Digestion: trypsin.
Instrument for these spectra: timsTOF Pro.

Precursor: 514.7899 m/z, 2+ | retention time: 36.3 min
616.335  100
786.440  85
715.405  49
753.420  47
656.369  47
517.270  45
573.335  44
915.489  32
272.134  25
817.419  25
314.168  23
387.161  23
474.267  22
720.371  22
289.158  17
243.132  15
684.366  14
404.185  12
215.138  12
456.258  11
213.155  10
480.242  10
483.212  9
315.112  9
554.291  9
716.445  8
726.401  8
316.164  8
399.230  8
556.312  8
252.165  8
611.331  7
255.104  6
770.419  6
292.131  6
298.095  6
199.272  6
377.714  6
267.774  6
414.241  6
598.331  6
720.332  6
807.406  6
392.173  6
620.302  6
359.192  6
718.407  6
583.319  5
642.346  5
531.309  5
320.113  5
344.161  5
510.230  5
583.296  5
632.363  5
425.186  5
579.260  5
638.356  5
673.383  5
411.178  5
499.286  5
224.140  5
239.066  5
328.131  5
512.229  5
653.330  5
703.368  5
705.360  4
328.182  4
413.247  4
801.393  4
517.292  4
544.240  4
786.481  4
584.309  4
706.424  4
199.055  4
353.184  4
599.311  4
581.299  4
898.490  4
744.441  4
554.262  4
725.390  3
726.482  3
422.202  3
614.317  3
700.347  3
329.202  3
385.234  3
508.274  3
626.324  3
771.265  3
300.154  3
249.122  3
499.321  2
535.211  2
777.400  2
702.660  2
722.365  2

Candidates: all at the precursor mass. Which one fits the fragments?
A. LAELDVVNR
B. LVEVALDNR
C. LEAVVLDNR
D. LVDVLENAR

C; LEAVVLDNR.

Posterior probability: 0.99
Marked peaks: 215.138 (a2) | 243.132 (b2) | 272.134 (y2-NH3) | 289.158 (y2) | 300.154 (EAV internal) | 314.168 (b3) | 328.182 (VLD internal) | 387.161 (y3-NH3) | 404.185 (y3) | 517.270 (y4) | 598.331 (y5-H2O) | 599.311 (y5-NH3) | 616.335 (y5) | 715.405 (y6) | 786.440 (y7) | 915.489 (y8)